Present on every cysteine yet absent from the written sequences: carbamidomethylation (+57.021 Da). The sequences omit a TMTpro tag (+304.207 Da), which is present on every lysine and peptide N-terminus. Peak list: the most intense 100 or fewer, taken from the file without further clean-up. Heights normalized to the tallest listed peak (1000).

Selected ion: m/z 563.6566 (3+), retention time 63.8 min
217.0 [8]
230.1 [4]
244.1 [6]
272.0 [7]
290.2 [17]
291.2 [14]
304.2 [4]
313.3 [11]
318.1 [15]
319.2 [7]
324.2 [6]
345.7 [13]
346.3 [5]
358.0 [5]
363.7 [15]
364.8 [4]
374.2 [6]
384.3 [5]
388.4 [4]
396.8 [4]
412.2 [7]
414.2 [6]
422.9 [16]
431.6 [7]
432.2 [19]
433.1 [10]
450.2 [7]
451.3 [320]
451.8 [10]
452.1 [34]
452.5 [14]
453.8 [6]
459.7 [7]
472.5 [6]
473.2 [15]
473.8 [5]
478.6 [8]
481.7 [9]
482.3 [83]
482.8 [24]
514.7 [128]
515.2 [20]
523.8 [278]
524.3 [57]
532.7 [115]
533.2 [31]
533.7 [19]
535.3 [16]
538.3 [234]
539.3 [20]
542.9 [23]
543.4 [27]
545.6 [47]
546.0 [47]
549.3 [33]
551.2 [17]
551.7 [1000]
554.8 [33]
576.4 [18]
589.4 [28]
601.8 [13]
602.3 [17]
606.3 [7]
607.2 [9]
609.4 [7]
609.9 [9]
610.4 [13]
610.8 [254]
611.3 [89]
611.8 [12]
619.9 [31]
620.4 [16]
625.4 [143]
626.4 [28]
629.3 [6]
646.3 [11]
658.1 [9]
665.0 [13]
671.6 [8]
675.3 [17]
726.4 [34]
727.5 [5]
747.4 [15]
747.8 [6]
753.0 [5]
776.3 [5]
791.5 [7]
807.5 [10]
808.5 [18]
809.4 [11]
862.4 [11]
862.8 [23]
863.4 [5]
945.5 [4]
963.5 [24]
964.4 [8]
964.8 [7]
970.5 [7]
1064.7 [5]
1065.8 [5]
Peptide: IDLTDTTSSK, probability 99%
Theoretical neutral mass: 1687.9489 Da; Matched intensity: 41%; Backbone bonds with an ion: 4 of 9; Precursor neutral mass: 1687.948 Da
Explained peaks:
y1	451.3
y2	538.3
y3	625.4
y4	726.4
b6	963.5
b6++	482.3
b7++	532.7
b9++	619.9
b2-H2O	515.2
b7-H2O++	523.8
b9-H2O++	610.8
y2 isotope	539.3
y3 isotope	626.4
y4 isotope	727.5
b6 isotope	964.4

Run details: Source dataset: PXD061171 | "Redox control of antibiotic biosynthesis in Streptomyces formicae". Organism: Streptomyces formicae. Sample conditions: material: whole-cell biomass; medium: SFM agar; time: 5 days growth. Peptides were produced with trypsin as the protease. Acquired on Orbitrap Eclipse with CID. Low-resolution MS/MS; allow 0.5 m/z on fragment masses.